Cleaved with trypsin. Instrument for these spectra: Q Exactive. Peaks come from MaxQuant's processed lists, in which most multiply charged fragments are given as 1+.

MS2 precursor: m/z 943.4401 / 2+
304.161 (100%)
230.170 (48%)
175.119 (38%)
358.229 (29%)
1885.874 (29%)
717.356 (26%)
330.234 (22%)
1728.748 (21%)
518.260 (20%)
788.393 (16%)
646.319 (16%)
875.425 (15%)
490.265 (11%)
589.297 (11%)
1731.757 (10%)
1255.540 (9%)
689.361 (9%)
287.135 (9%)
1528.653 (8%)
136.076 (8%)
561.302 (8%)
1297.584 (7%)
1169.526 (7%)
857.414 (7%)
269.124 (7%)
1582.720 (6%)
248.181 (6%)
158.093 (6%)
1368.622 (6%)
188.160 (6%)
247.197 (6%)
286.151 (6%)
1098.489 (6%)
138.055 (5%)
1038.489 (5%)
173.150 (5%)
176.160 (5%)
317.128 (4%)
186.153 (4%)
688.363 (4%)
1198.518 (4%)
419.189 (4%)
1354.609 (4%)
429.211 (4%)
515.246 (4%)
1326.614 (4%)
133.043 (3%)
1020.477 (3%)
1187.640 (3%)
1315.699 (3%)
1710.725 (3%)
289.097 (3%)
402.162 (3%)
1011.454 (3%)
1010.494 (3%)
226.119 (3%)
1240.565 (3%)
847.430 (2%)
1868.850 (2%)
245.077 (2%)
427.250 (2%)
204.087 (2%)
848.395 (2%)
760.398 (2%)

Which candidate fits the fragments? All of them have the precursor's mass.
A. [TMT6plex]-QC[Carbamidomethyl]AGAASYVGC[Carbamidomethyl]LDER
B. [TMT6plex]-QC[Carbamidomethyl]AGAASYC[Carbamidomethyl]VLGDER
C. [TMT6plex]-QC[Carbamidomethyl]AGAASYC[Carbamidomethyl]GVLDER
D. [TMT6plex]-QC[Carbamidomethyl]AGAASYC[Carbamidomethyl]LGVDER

Best fit: C
Matches (b and y ions) = 21 for A, 22 for B, 24 for C and 22 for D.

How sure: 0.99
What each peak is: 133.043 is immonium C(cam) | 136.076 is immonium Y | 158.093 is y1-NH3+ | 175.119 is y1+ | 230.170 is cleaved tag | 245.077 is internal-DE | 286.151 is y2-H2O+ | 287.135 is y2-NH3+ | 289.097 is internal-C[Carbamidomethyl]AG | 304.161 is y2+ | 317.128 is internal-C[Carbamidomethyl]GV | 330.234 is a1+ | 358.229 is b1+ | 402.162 is y3-NH3+ | 419.189 is y3+ | 490.265 is a2+ | 515.246 is y4-NH3+ | 518.260 is b2+ | 561.302 is a3+ | 589.297 is b3+ | 646.319 is b4+ | 688.363 is y6+ | 689.361 is a5+ | 717.356 is b5+ | 760.398 is a6+ | 788.393 is b6+ | 847.430 is a7+ | 848.395 is y7+ | 857.414 is b7-H2O+ | 875.425 is b7+ | 1010.494 is a8+ | 1011.454 is y8+ | 1020.477 is b8-H2O+ | 1038.489 is b8+ | 1098.489 is y9+ | 1169.526 is y10+ | 1198.518 is b9+ | 1240.565 is y11+ | 1255.540 is b10+ | 1297.584 is y12+ | 1326.614 is a11+ | 1354.609 is b11+ | 1368.622 is y13+ | 1528.653 is y14+ | 1582.720 is b13+ | 1885.874 is prec+